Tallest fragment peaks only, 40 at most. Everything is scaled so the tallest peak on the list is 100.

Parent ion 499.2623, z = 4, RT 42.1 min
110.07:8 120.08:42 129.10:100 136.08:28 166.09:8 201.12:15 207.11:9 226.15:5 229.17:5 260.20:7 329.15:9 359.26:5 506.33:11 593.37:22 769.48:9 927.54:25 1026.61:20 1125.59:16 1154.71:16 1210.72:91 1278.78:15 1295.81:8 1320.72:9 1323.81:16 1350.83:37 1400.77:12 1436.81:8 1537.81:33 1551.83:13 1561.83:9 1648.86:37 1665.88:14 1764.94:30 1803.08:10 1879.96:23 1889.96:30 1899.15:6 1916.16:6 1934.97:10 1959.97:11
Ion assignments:
m/z 166.09: y1
m/z 1125.59: y10
m/z 1400.77: y12
m/z 1764.94: y15
m/z 1879.96: y16
m/z 329.15: b3
m/z 1537.81: b14
m/z 1665.88: b15
m/z 1648.86: b15-NH3
m/z 110.07: Imm-H
m/z 120.08: Imm-F
m/z 136.08: Imm-Y
Proposed sequence: NDVQHFKVLRDGAGKYF (prob. 0.99)
Theoretical neutral mass: 1993.0170 Da; Intensity explained: 33%; Bonds covered: 8 of 16; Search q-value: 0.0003; From protein: Growth factor receptor-bound protein 2 (GRB2, Q3T0F9); Neutral mass: 1993.020 Da; Order not shown by the fragments: Q4-H5, F6-K7, V8-G14

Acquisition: Species of origin: Bos taurus. Enzyme field: none; sample not digested.